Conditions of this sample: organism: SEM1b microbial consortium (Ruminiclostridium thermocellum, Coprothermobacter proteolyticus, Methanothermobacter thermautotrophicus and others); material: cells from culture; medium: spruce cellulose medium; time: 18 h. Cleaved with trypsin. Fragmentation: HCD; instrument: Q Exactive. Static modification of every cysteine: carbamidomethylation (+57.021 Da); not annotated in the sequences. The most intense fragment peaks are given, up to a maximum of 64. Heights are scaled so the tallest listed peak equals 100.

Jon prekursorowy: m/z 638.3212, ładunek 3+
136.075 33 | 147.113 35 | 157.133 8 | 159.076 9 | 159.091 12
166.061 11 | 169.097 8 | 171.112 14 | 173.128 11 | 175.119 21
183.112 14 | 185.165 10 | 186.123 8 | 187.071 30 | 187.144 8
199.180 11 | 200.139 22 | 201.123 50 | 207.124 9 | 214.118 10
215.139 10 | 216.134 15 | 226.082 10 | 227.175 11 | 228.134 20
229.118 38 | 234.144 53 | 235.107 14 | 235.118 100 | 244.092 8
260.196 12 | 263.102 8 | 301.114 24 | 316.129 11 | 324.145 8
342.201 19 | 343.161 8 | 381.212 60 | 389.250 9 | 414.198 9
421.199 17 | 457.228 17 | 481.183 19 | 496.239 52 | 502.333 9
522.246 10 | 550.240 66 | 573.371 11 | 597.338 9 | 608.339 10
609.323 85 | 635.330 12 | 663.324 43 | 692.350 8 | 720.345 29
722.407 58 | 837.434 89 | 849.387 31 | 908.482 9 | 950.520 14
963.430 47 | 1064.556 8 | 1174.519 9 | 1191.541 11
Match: PHWEIGENLDILDFSK - 0.99
Modified residues: none
Chemical formula: C88H129N21O27
Calculated monoisotopic mass: 1911.9367 Da
Bond coverage: 14 of 15
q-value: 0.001
Protein: Serine--tRNA ligase (serS, A3DI04)
Residues: 138-153
Protein's organism: Acetivibrio thermocellus
Precursor neutral mass: 1911.942 Da
Fragment assignments:
- 235.118: b2
- 837.434: y7
- 609.323: y5
- 550.240: b4
- 381.212: y3
- 722.407: y6
- 234.144: y2
- 496.239: y4
- 201.123: internal-LD-CO
- 963.430: b8
- 663.324: b5
- 229.118: internal-LD
- 147.113: y1
- 849.387: b7
- 187.071: internal-GE
- 720.345: b6
- 301.114: internal-GEN
- 200.139: internal-NL-CO
- 228.134: internal-NL
- 342.201: internal-LDI
- 457.228: internal-DILD
- 421.199: b3
- 216.134: y2-H2O
- 171.112: internal-IG
- 235.107: internal-FS
- 950.520: y8
- 635.330: a5
- 159.091: immonium W
- 227.175: internal-IL
- 1191.541: b10
- 199.180: internal-IL-CO
- 316.129: internal-WE
- 522.246: a4
- 226.082: internal-EN-H2O
- 414.198: internal-IGEN
- 1174.519: b10-NH3
- 159.076: internal-GE-CO
- 207.124: a2
- 263.102: internal-DF
- 1064.556: y9
- 324.145: internal-HW
- 343.161: internal-NLD
- 244.092: internal-EN
- 692.350: a6